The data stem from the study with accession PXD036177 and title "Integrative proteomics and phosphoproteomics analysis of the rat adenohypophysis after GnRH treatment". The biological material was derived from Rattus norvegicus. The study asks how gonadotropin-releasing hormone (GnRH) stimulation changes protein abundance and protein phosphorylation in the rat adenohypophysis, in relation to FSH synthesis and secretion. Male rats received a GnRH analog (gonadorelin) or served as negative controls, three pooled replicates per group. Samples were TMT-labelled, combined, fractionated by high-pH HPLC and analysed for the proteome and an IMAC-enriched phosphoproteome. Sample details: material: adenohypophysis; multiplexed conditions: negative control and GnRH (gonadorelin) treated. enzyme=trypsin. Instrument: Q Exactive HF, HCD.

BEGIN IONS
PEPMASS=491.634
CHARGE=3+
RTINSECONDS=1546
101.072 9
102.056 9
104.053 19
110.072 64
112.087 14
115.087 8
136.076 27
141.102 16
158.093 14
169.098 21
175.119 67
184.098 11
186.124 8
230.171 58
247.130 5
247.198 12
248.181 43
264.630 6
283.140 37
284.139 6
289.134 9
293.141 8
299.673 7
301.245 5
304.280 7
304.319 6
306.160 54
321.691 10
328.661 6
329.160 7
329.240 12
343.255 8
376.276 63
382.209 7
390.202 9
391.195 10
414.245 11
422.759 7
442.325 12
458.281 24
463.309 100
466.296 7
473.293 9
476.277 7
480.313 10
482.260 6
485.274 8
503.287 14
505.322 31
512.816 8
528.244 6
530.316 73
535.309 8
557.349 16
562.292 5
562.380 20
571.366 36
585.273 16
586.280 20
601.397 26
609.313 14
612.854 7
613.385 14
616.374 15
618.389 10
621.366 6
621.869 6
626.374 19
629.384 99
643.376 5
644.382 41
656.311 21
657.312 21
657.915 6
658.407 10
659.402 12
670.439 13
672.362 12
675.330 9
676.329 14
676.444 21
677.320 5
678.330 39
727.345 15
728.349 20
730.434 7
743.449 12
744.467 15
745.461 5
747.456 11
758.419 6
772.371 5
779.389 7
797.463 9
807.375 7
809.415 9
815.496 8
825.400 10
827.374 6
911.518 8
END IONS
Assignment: (tmt)-TAAGVPANVSK(tmt)
Confidence in the match: confident, 99%
Chemical formula: C59[13C]8H115N15[15N]2O19
Theoretical neutral mass: 1471.8764 Da
Backbone bonds with an ion: 7 of 10
Protein: RALBP1 associated Eps domain containing 1 (Reps1, A0ABK0LDV5)
Precursor neutral mass: 1471.880 Da
Peak annotations: 376.276: y1 | 463.309: y2 | 562.380: y3 | 747.456: y5 | 422.759: y6(2+) | 473.293: b3 | 530.316: b4 | 629.384: b5 | 911.518: b8 | 658.407: y4-H2O | 730.434: y5-NH3 | 414.245: y6-NH3(2+) | 283.140: int PAN | 382.209: int VPAN | 230.171: tag ion
Likely co-fragmented peptide: (tmt)-IDVSVAAGHTDR, charge 3, m/z 490.60; its peaks: 175.119: y1 | 391.195: y3 | 458.281: b2 | 557.349: b3 | 585.273: y5 | 644.382: b4 | 656.311: y6 | 727.345: y7 | 743.449: b5